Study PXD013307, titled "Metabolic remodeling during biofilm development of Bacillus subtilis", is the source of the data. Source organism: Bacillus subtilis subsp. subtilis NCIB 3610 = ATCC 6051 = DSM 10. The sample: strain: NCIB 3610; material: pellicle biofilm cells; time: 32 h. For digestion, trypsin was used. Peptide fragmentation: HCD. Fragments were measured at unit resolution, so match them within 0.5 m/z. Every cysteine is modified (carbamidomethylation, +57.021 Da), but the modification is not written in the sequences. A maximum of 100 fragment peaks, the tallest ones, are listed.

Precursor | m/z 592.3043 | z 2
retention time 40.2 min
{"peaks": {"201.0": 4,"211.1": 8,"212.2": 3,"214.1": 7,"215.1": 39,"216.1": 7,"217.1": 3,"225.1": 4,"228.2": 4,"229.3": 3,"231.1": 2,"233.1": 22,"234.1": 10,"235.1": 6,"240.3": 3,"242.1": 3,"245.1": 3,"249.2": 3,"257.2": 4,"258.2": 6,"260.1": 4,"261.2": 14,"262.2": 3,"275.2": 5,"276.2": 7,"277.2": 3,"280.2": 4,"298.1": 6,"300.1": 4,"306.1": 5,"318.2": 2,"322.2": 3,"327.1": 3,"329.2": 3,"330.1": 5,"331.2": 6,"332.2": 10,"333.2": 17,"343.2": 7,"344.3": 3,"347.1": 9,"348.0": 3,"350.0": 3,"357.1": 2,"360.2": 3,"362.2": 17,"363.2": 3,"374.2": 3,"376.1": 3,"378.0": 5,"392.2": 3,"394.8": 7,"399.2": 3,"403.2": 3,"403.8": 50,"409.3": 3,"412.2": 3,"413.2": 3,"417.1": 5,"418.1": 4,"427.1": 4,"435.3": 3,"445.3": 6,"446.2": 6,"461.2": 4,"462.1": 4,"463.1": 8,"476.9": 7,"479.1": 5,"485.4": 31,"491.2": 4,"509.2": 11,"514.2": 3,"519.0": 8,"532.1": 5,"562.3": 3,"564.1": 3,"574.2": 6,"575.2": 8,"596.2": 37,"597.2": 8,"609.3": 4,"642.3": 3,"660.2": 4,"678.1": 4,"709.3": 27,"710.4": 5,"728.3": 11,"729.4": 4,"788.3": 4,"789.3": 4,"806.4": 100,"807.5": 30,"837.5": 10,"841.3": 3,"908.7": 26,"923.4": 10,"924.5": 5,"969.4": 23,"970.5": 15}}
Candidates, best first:
1. DVYPLSFSQK, 99%
PTMs: none | Error: +1.7 ppm | Explained intensity: 48% | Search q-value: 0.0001 | Protein match: Plipastatin synthase subunit B (ppsB, P39846) | Location: 1054-1063 | Neutral mass: 1182.594 Da | Stretches of unproven order: D1-V2, Q9-K10
Peak assignments:
mz,ion
215.1,b2
275.2,y2
350.0,a3
362.2,y3
363.2,y3 iso1
378.0,b3
403.8,y7^2+
485.4,y8^2+
509.2,y4
596.2,y5
597.2,y5 iso1
709.3,y6
710.4,y6 iso1
806.4,y7
807.5,y7 iso1
969.4,y8
970.5,y8 iso1